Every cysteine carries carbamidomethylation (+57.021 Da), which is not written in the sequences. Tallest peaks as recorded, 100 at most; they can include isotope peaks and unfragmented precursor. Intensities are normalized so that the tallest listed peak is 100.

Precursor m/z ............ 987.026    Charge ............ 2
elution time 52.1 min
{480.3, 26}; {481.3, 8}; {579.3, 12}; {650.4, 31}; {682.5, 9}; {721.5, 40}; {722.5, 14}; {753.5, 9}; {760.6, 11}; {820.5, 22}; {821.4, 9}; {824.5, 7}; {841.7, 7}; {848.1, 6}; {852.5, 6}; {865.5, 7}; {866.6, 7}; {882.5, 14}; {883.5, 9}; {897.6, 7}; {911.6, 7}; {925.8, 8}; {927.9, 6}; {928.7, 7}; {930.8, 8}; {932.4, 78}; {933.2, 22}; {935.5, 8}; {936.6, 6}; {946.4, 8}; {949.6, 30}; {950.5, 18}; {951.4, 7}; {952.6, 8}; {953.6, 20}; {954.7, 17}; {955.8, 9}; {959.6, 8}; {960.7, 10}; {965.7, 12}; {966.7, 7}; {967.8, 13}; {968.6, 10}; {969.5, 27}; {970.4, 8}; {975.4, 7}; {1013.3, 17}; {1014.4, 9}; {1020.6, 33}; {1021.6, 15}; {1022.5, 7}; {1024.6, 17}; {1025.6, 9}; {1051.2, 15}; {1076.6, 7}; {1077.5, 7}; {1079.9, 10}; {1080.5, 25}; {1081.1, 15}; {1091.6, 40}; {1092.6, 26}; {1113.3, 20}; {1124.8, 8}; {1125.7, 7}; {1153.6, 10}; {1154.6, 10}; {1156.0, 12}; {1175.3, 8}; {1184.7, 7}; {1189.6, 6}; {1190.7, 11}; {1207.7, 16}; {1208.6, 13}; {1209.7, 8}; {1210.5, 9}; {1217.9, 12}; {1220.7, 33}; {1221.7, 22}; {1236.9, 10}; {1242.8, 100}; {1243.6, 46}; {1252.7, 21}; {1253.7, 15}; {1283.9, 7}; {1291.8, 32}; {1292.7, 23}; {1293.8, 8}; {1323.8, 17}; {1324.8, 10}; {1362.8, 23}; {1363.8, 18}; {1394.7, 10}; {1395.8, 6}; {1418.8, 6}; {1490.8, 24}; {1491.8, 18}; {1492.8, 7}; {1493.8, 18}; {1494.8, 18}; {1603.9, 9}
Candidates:
1. LQQIQAAEAAEVAAVYAAR | 99%
Modifications: none
Intensity explained: 49%
Organism: Chlamydomonas reinhardtii
Neutral mass: 1972.037 Da
Order not shown by the fragments: L1-Q2, Y16-R19
Peak labels:
| m/z | ion |
|---|---|
| 480.3 | y4 |
| 481.3 | y4 iso1 |
| 579.3 | y5 |
| 650.4 | y6 |
| 682.5 | b6 |
| 721.5 | y7 |
| 722.5 | y7 iso1 |
| 753.5 | b7 |
| 820.5 | y8 |
| 821.4 | y8 iso1 |
| 865.5 | b8-17 |
| 866.6 | y17^2+ |
| 882.5 | b8 |
| 883.5 | b8 iso1 |
| 935.5 | b9-18 |
| 949.6 | y9 |
| 950.5 | y9 iso1 |
| 953.6 | b9 |
| 1020.6 | y10 |
| 1021.6 | y10 iso1 |
| 1024.6 | b10 |
| 1025.6 | b10 iso1 |
| 1091.6 | y11 |
| 1092.6 | y11 iso1 |
| 1153.6 | b11 |
| 1220.7 | y12 |
| 1221.7 | y12 iso1 |
| 1252.7 | b12 |
| 1253.7 | b12 iso1 |
| 1291.8 | y13 |
| 1292.7 | y13 iso1 |
| 1323.8 | b13 |
| 1324.8 | b13 iso1 |
| 1362.8 | y14 |
| 1363.8 | y14 iso1 |
| 1394.7 | b14 |
| 1395.8 | b14 iso1 |
| 1490.8 | y15 |
| 1491.8 | y15 iso1 |
| 1493.8 | b15 |
| 1494.8 | b15 iso1 |
| 1603.9 | y16 |

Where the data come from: The sample derives from Chlamydomonas reinhardtii. Native lysis (liquid N2 grinding, freeze-thaw, NP40 buffer, sonication) or CelLytic PN nuclear extraction; SEC (BioSep-SEC-s4000) or mixed-bed ion exchange (PolyWAX-PolyWAX-PolyCAT); trypsin digestion (SP3 or in solution); C18 desalting; 75 min topspeed CID LC-MS/MS on Orbitrap Fusion or Fusion Lumos. The sample: run type: fraction series; material: whole cells; fraction: 50. Proteins were subjected to digestion with trypsin. Fragmentation = CID. Fragment m/z values are accurate only to about 0.5.